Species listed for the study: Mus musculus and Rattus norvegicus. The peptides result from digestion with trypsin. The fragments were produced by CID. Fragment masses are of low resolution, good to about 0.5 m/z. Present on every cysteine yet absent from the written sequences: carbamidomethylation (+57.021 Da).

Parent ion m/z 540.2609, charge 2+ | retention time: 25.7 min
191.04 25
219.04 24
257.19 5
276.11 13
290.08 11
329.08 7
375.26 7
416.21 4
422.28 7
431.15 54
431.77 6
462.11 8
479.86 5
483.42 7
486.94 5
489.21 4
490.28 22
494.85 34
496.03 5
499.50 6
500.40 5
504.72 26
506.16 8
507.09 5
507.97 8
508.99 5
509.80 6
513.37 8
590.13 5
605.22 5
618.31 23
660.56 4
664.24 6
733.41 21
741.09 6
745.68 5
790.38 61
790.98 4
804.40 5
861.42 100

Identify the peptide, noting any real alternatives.
AFAGDQDVTR (confidence 99%)

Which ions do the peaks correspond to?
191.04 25 a(2)
219.04 24 b(2)
257.19 5 none
276.11 13 y(2)
290.08 11 b(3)
329.08 7 b(4)-H2O
375.26 7 y(3)
416.21 4 none
422.28 7 none
431.15 54 y(8)^2
431.77 6 none
462.11 8 b(5)
479.86 5 none
483.42 7 none
486.94 5 none
489.21 4 none
490.28 22 y(4)
494.85 34 none
496.03 5 none
499.50 6 none
500.40 5 none
504.72 26 y(9)^2
506.16 8 none
507.09 5 none
507.97 8 none
508.99 5 none
509.80 6 none
513.37 8 none
590.13 5 b(6)
605.22 5 none
618.31 23 y(5)
660.56 4 none
664.24 6 none
733.41 21 y(6)
741.09 6 none
745.68 5 none
790.38 61 y(7)
790.98 4 none
804.40 5 b(8)
861.42 100 y(8)